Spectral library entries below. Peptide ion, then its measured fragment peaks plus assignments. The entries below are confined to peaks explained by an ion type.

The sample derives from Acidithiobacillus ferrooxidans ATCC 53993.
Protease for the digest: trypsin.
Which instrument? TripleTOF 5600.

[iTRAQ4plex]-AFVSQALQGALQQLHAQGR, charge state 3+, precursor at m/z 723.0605
* 110.07 (15) = imm. H
* 175.12 (7) = y1
* 188.15 (6) = a1
* 216.15 (16) = b1
* 232.14 (6) = y2
* 242.15 (6) = int(LQ)
* 251.15 (7) = int(LH)
* 257.12 (11) = int(QQ)
* 287.13 (7) = int(SQA)
* 360.20 (14) = y3
* 363.22 (32) = b2
* 431.23 (31) = y4
* 434.28 (17) = a3
* 462.28 (47) = b3
* 531.30 (30) = b4-18
* 549.31 (25) = b4
* 551.27 (11) = y5-17
* 568.29 (33) = y5
* 649.38 (12) = a5
* 659.36 (30) = b5-18
* 677.37 (52) = b5
* 681.37 (30) = y6
* 731.38 (7) = b6-17
* 748.41 (100) = b6
* 792.41 (13) = y7-17
* 809.44 (32) = y7
* 861.49 (23) = b7
* 920.47 (16) = y8-17
* 937.48 (31) = y8
* 989.55 (12) = b8
* 1033.54 (7) = y9-17
* 1046.58 (11) = b9
* 1050.57 (27) = y9
* 1117.59 (12) = b10
* 1121.62 (11) = y10
* 1161.62 (9) = y11-17
* 1178.62 (48) = y11
* 1289.66 (16) = y12-17
* 1306.69 (27) = y12
* 1419.78 (9) = y13
Probability: 0.99

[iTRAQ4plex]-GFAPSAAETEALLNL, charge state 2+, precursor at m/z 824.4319
* 145.11 (29) = whole tag
* 229.12 (19) = y2-17
* 349.20 (21) = b2
* 392.24 (23) = a3
* 420.23 (100) = b3
* 586.32 (19) = b5-18
* 604.32 (32) = b5
* 657.35 (34) = b6-18
* 675.36 (62) = b6
* 746.39 (91) = b7
* 875.43 (74) = b8
* 958.47 (77) = b9-18
* 976.49 (29) = b9
* 1087.51 (61) = b10-18
* 1105.54 (45) = b10
* 1158.55 (17) = b11-18
* 1176.57 (87) = b11
* 1289.64 (28) = b12
Probability: 0.99

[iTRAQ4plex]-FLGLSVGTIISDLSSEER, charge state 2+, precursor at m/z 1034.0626
* 292.18 (36) = b1
* 462.29 (75) = b3
* 547.37 (34) = a4
* 575.38 (55) = b4
* 644.39 (67) = b5-18
* 662.40 (35) = b5
* 720.35 (56) = y6
* 743.47 (38) = b6-18
* 901.53 (33) = b8-18
* 919.53 (19) = b8
* 922.41 (29) = y8
* 1017.47 (17) = y9-18
* 1148.60 (19) = y10
* 1249.66 (22) = y11
* 1288.66 (18) = y12-18
* 1306.66 (96) = y12
* 1405.71 (50) = y13
* 1474.73 (22) = y14-18
* 1492.77 (100) = y14
* 1605.83 (20) = y15
* 1662.88 (64) = y16
* 1775.96 (34) = y17
Probability: 0.99

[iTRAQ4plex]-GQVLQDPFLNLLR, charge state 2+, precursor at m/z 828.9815
* 174.14 (2) = a1
* 175.12 (4) = y1
* 202.13 (5) = b1
* 217.14 (2) = int(PF-28)
* 228.14 (2) = int(QV)
* 245.13 (3) = int(PF)
* 271.18 (2) = y2-17
* 288.20 (2) = y2
* 302.20 (11) = a2
* 330.19 (34) = b2
* 341.22 (2) = int(QVL)
* 358.21 (2) = int(PFL)
* 360.16 (1) = int(DPF)
* 401.27 (15) = a3
* 429.26 (32) = b3
* 472.26 (6) = int(PFLN)
* 498.30 (3) = y4-17
* 514.35 (3) = a4
* 515.33 (4) = y4
* 542.34 (14) = b4
* 585.34 (4) = int(PFLNL)
* 628.41 (2) = y5
* 642.41 (1) = a5
* 670.40 (9) = b5
* 698.43 (1) = int(PFLNLL)
* 768.40 (3) = b6-17
* 775.49 (2) = y6
* 785.43 (23) = b6
* 855.51 (6) = y7-17
* 872.54 (100) = y7
* 970.55 (2) = y8-17
* 987.56 (12) = y8
* 1029.55 (3) = b8
* 1098.60 (4) = y9-17
* 1115.63 (18) = y9
* 1125.62 (2) = b9-17
* 1211.68 (1) = y10-17
* 1228.71 (25) = y10
* 1256.68 (1) = b10
* 1327.78 (10) = y11
* 1438.82 (1) = y12-17
* 1455.84 (4) = y12
* 1656.95 (29) = parent
Probability: 0.99